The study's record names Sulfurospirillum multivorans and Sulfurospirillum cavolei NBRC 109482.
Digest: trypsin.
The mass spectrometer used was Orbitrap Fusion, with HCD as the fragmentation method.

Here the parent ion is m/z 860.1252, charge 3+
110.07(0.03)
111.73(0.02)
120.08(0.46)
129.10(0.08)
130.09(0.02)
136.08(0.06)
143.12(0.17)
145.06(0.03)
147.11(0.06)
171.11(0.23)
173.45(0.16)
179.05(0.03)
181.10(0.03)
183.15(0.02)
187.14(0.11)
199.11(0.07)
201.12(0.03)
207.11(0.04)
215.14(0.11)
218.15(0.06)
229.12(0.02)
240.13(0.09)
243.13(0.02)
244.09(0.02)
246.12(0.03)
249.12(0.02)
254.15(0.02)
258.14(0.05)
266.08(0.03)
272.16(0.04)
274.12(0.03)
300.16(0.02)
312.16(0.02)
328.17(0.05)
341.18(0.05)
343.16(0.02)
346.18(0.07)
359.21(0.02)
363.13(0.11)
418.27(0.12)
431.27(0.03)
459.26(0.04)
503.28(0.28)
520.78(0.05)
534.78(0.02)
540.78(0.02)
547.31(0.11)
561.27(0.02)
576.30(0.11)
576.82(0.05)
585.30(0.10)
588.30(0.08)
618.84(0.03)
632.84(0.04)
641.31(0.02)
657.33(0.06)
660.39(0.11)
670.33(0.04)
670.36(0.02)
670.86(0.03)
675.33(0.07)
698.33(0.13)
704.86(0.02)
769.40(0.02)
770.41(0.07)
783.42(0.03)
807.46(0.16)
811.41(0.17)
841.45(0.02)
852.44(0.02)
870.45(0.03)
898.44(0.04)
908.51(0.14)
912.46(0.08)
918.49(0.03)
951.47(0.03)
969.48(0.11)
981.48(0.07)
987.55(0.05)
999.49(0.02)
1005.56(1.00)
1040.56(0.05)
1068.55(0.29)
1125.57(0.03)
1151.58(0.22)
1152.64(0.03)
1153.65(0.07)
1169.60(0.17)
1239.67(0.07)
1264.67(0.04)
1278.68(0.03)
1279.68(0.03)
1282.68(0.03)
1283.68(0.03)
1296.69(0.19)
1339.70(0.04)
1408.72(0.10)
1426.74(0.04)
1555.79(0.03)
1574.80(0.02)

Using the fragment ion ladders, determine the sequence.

Since the precursor at m/z 860.1252 has charge 3+, its neutral mass is 2577.354 Da.

y series, read from the C-terminus, beginning at water plus a proton (19.018):
y1 147.11: +128.09 = K
y2 218.15: +71.04 = A
y4 418.27: +200.12 = a gap that fits L/I + S, or T + V (order open)
y5 547.31: +129.04 = E
y6 660.39: +113.08 = L/I
y7 807.46: +147.07 = F
y8 908.51: +101.05 = T
y9 1005.56: +97.05 = P
y11 1239.67: +234.11 = a gap that fits A + Y, or F + S, or H + P (order open)
y12 1296.69: +57.02 = G
Step from the last y ion to MH+: 1281.67 = unidentified residues

b ions: N-terminus first, starting mass one proton (1.007):
b2 171.11: +170.10 = a gap that fits A + V, or G + L/I (order open)
b3 300.16: +129.05 = E
b5 561.27: +261.11 = a gap that fits F + N (order open)
b6 698.33: +137.06 = H
b7 811.41: +113.08 = L/I
b8 912.46: +101.05 = T
b9 969.48: +57.02 = G
b10 1068.55: +99.07 = V
b11 1169.60: +101.05 = T
b12 1282.68: +113.08 = L/I
b13 1339.70: +57.02 = G
b14 1426.74: +87.04 = S

Across the two ladders, b 1426.74 to the complement of y 1005.56: 147.07 = F

Partial sequence: [170.10 Da]E[261.11 Da]HLTGVTLGSFPTFLE[200.12 Da]AK. Mass does not tell L from I, so L stands for either.

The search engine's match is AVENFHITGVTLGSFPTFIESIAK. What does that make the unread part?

AV accounts for the 170.10 gap (calc. 170.106).
NF accounts for the 261.11 gap (calc. 261.111).
SI accounts for the 200.12 gap (calc. 200.116).
Peptide mass: 2577.348 Da (calculated).

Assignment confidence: very strong, 99%
What each peak is:
| m/z | ion |
|---|---|
| 1005.56 | y9+ |
| 120.08 | F immonium |
| 1068.55 | b10+ |
| 503.28 | y9++ |
| 171.11 | b2+ |
| 1151.58 | b11-H2O+ |
| 1296.69 | y12+ |
| 143.12 | a2+ |
| 1169.60 | b11+ |
| 811.41 | b7+ |
| 807.46 | y7+ |
| 908.51 | y8+ |
| 698.33 | b6+ |
| 418.27 | y4+ |
| 969.48 | b9+ |
| 187.14 | internal IT-CO |
| 547.31 | y5+ |
| 215.14 | internal IT |
| 576.30 | b11-H2O++ |
| 660.39 | y6+ |
| 1408.72 | b14-H2O+ |
| 585.30 | b11++ |
| 240.13 | internal TGV-H2O |
| 588.30 | internal PTFIE |
| 912.46 | b8+ |
| 129.10 | y1-H2O+ |
| 199.11 | internal PT |
| 346.18 | internal FPT |
| 1239.67 | y11+ |
| 675.33 | internal PTFIES |
| 218.15 | y2+ |
| 147.11 | y1+ |
| 328.17 | internal FPT-H2O |
| 258.14 | internal TGV |
| 1040.56 | a10+ |
| 987.55 | y9-H2O+ |
| 576.82 | y10++ |
| 670.33 | a6+ |
| 272.16 | a3+ |
| 632.84 | b12-H2O++ |
| 459.26 | internal PTFI |
| 1426.74 | b14+ |
| 1339.70 | b13+ |
| 1264.67 | b12-H2O+ |
| 1283.68 | b12+ isotope |
| 1282.68 | b12+ |
| 201.12 | y2-NH3+ |
| 951.47 | b9-H2O+ |
| 181.10 | internal PT-H2O |
| 670.86 | b13++ isotope |
| 110.07 | H immonium |
| 1279.68 | y12-H2O+ isotope |
| 1555.79 | b15-H2O+ |
| 783.42 | a7+ |
| 1278.68 | y12-H2O+ |
| 145.06 | internal GS |
| 243.13 | internal IE |
| 343.16 | internal VEN |
| 704.86 | b14-H2O++ |
| 300.16 | b3+ |
| 130.09 | y1-NH3+ |
| 561.27 | b5+ |
| 229.12 | internal VE |
| 534.78 | b10++ |
| 244.09 | internal EN |
| 670.36 | b13++ |
| 249.12 | internal TF |